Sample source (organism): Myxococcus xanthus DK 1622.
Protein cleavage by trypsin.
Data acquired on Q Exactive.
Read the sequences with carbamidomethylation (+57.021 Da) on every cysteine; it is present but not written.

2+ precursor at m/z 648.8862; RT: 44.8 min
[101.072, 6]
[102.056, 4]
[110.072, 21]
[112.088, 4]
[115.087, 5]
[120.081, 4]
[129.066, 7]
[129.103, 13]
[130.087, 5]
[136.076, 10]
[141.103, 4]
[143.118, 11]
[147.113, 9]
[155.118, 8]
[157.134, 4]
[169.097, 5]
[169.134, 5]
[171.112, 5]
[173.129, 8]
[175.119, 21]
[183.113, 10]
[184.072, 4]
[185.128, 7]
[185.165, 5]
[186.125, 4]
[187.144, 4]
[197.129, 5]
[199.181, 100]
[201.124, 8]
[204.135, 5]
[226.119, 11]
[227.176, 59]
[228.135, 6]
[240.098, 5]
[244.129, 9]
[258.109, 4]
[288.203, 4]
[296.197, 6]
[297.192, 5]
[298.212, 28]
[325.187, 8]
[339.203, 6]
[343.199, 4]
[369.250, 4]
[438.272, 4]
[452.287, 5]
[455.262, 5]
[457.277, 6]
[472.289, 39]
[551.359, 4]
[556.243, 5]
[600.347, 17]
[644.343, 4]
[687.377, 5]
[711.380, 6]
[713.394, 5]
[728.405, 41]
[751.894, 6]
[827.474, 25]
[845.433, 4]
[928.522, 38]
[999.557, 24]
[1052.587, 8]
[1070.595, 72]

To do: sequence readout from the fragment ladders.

Precursor m/z 648.8862, charge 2+, neutral mass 1295.758 Da.

Reading the y ions from the C-terminus, with water plus a proton (19.018) as the start:
y1 175.119: +156.101 = R
y2 288.203: +113.084 = L/I
y4 472.289: +184.086 = possibly P + S (order not shown)
y5 600.347: +128.058 = Q
y6 728.405: +128.058 = Q
y7 827.474: +99.069 = V
y8 928.522: +101.048 = T
y9 999.557: +71.035 = A
y10 1070.595: +71.038 = A
Delta (MH+ - last y): 226.17 = tentatively L/I + L/I

b ladder, read from the N-terminal end, beginning with a proton (1.007):
b2 227.176: +226.169 = tentatively L/I + L/I
b3 298.212: +71.036 = A
b4 369.250: +71.038 = A

From these steps alone: <gap 226.169>AATVQQ<gap 184.086>LR. Any L could be I.

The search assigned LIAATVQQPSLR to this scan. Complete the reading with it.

LI accounts for the 226.169 gap (calc. 226.168).
PS accounts for the 184.086 gap (calc. 184.085).
The peptide's calculated mass is 1295.756 Da.

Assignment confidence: 99%
Fragment assignments: 101.072 is Q immonium | 112.088 is R-17 immonium | 157.134 is internal IA-28 | 173.129 is internal TV-28 | 175.119 is y1 | 183.113 is internal TV-18 | 185.128 is internal IA | 199.181 is a2 | 201.124 is internal TV | 226.119 is internal QP | 227.176 is b2 | 228.135 is internal VQ | 244.129 is internal AAT | 288.203 is y2 | 298.212 is b3 | 343.199 is internal AATV | 369.250 is b4 | 452.287 is b5-18 | 455.262 is y4-17 | 472.289 is y4 | 551.359 is b6-18 | 600.347 is y5 | 711.380 is y6-17 | 728.405 is y6 | 827.474 is y7 | 928.522 is y8 | 999.557 is y9 | 1052.587 is y10-18 | 1070.595 is y10